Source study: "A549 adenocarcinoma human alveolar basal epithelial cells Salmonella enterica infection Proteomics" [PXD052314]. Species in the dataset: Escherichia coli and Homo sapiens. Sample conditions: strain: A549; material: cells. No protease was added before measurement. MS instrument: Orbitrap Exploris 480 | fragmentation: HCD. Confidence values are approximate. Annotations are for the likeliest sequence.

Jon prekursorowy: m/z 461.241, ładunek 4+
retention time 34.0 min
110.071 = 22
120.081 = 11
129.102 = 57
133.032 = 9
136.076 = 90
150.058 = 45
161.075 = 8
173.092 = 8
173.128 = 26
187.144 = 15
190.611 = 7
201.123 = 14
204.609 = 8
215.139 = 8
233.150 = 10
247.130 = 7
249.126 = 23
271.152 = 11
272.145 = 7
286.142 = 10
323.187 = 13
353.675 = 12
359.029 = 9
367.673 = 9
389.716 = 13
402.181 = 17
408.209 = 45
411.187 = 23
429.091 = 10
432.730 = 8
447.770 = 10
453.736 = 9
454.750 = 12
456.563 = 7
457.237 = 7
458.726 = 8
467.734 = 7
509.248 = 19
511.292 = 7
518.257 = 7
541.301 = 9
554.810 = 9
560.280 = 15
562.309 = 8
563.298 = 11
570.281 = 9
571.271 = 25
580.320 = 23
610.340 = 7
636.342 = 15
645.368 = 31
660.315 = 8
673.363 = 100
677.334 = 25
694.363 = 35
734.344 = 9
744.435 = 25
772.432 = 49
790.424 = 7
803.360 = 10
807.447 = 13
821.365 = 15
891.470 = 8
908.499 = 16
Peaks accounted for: 580.320 [y4] | 694.363 [y5 +N] | 807.447 [y6 +I] | 908.499 [y7 +T] | 454.750 [y7²⁺] | 511.292 [y8²⁺ +I] | 554.810 [y9²⁺ +S] | 636.342 [y10²⁺ +Y] | 432.730 [y13⁴⁺ +RHY] | 271.152 [b2 +NR] | 408.209 [b3 +H] | 204.609 [b3²⁺] | 571.271 [b4 +Y] | 286.142 [b4²⁺] | 734.344 [b5 +Y] | 367.673 [b5²⁺] | 821.365 [b6 +S] | 411.187 [b6²⁺] | 467.734 [b7²⁺ +I] | 518.257 [b8²⁺ +T] | 562.309 [y4-H2O] | 563.298 [y4-NH3] | 677.334 [y5-NH3] | 790.424 [y6-NH3] | 891.470 [y7-NH3] | 803.360 [b6-H2O] | 402.181 [b6-H2O²⁺] | 458.726 [b7-H2O²⁺] | 509.248 [b8-H2O²⁺] | 173.128 [internal-SI-CO] | 187.144 [internal-IT-CO] | 201.123 [internal-SI] | 215.139 [internal-IT] | 110.071 [immonium H] | 136.076 [immonium Y]
Rank 1: NRHYYSITINYRKN
Est. probability: 99%
Formula: C82H124N26O23 | Calculated mass: 1840.9333 Da | Intensity explained: 53% | Observed mass: 1840.935 Da